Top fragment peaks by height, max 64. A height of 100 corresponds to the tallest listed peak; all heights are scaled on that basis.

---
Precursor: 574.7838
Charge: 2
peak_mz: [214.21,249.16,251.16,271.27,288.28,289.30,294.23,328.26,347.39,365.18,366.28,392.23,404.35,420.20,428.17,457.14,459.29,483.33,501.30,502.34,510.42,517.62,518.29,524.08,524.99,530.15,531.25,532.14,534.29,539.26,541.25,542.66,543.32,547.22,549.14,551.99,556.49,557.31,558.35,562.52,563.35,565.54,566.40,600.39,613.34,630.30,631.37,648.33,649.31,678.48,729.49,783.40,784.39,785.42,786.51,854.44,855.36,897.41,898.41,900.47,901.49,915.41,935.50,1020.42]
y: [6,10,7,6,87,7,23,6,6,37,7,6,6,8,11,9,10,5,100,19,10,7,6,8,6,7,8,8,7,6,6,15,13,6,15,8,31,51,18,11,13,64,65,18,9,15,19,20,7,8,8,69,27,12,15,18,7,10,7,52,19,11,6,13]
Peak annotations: 404.35 -> y4, 501.30 -> y5 +P, 251.16 -> y5²⁺, 600.39 -> y6 +V, 729.49 -> y7 +E, 365.18 -> y7²⁺, 786.51 -> y8 +G, 900.47 -> y9 +N, 249.16 -> b2 +TM(ox), 420.20 -> b4 +NG, 549.14 -> b5 +E, 648.33 -> b6 +V, 915.41 -> b9 +PGL, 483.33 -> y5-H2O, 531.25 -> b5-H2O, 532.14 -> b5-NH3, 630.30 -> b6-H2O, 897.41 -> b9-H2O, 392.23 -> a4, 565.54 -> p-H2O²⁺, 502.34 -> y5 M+1, 649.31 -> b6 M+1, 901.49 -> y9 M+1
Peptide: TM(ox)NGEVPGLSK
Est. probability: 0.99
Modified residues: oxidation on M2; Elemental formula: C47H81N13O18S; Calculated monoisotopic mass: 1147.5543 Da; Precursor error: -1.1 ppm; Share of listed intensity explained: 41%; Bonds covered: 7 of 10; Observed mass: 1147.553 Da; Order taken from the database: T1-M2, G8-L9, S10-K11

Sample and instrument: Organisms in this study: Bathymodiolus thermophilus and Bathymodiolus azoricus. Experimental condition: material: gill tissue. Proteins were digested with trypsin. MS2 resolution: low (0.5 m/z tolerance).